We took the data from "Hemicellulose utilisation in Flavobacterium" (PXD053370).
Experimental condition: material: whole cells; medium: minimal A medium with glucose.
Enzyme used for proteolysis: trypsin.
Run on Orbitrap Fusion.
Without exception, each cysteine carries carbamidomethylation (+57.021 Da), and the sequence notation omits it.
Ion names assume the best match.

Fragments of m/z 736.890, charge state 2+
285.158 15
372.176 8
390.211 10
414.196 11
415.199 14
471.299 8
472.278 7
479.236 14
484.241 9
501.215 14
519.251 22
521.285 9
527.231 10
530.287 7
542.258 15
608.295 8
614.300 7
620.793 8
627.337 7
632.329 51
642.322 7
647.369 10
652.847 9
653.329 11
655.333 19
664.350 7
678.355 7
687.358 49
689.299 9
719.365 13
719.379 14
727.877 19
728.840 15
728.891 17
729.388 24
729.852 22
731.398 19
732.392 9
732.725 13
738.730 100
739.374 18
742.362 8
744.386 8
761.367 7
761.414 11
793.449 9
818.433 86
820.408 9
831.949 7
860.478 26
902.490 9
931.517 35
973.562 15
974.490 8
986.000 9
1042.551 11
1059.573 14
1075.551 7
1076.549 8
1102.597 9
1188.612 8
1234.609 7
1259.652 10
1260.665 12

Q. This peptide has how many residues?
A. The peptide is 13 residues long.

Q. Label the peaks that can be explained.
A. y7 = 818.433 | y5 = 632.329 | y8 = 931.517 | y4 = 519.251 | b6 = 655.333 | parent-H2O++ = 727.877 | y6 = 731.398 | b5 = 542.258 | b3 = 285.158 | y9 = 1059.573 | y11 M+1 = 1260.665 | y9-NH3 = 1042.551 | b4 = 414.196 | y11 = 1259.652 | y3 = 390.211 | y9-H2O++ = 521.285 | y10 = 1188.612 | b7 = 742.362 | y9++ = 530.287

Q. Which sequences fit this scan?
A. {"NVAEQISVLETNR": "99%"}

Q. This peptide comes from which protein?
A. Sigma-54-dependent Fis family transcriptional regulator (BWK62_03335, A0A246GCY3, Flavobacterium columnare), residues 235 to 247; the same sequence is also encoded elsewhere (other genes: 4).

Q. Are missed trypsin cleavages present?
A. There are none.

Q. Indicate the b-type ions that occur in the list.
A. b3, b4, b5, b6 and b7.